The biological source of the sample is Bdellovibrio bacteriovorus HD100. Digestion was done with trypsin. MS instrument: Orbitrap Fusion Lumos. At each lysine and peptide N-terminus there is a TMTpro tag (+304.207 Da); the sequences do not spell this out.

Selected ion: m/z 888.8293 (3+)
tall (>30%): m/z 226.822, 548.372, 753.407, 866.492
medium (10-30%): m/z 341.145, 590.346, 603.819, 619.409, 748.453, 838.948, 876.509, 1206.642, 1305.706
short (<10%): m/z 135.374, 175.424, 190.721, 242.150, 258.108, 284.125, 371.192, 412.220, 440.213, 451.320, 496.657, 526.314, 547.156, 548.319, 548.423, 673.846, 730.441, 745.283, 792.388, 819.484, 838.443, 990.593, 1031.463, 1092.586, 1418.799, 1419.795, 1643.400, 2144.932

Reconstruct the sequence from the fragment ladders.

For the precursor at m/z 888.8293 in charge state 3+, the neutral mass is 2663.466 Da.

y ions read from the C-terminal end; the starting point is water plus a proton (19.018):
y1 451.320: +432.302 = K(+304.21)
y2 548.372: +97.052 = P
y3 619.409: +71.037 = A
y4 748.453: +129.044 = E
y5 819.484: +71.031 = A
y6 876.509: +57.025 = G
End of the y ladder to MH+: 1787.96 = an open gap

b series, N-terminal end first, starting from the mass of a proton (1.007):
b ion 590.346: +589.339 = possibly E + R, or V + W, after taking off the terminal +304.21
b ion 753.407: +163.061 = Y
b ion 866.492: +113.085 = L/I
b ion 1092.586: +226.094 = possibly E + P
b ion 1206.642: +114.056 = a gap consistent with N, or G + G
b ion 1305.706: +99.064 = V
b ion 1418.799: +113.093 = L/I

From b 1418.799, y 876.509 and the neutral mass: 370.17 = an open gap

Partial sequence: [gap 589.339]YL[gap 226.094][gap 114.056]VL[gap 370.17]GAEAPK. L stands for leucine or isoleucine, which have the same mass.

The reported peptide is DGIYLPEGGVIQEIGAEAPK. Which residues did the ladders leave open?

The gap of 589.339 is [+304.2071]-DGI, calculated 589.340.
The gap of 226.094 is PE, calculated 226.095.
The gap of 114.056 is GG, calculated 114.043.
The gap of 370.17 is QEI, calculated 370.185.
Whole peptide: calculated 2663.467 Da, measured 2663.466.

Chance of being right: 0.99
Peak annotations: {"242.150": "int. IQ", "258.108": "int. QE", "284.125": "int. PEG", "341.145": "int. PEGG", "371.192": "int. IQE", "440.213": "int. PEGGV", "451.320": "y1+", "548.372": "y2+", "590.346": "b3+", "619.409": "y3+", "730.441": "y4-H2O+", "748.453": "y4+", "753.407": "b4+", "819.484": "y5+", "866.492": "b5+", "876.509": "y6+", "1092.586": "b7+", "1206.642": "b9+", "1305.706": "b10+", "1418.799": "b11+", "1419.795": "b11+ isotope"}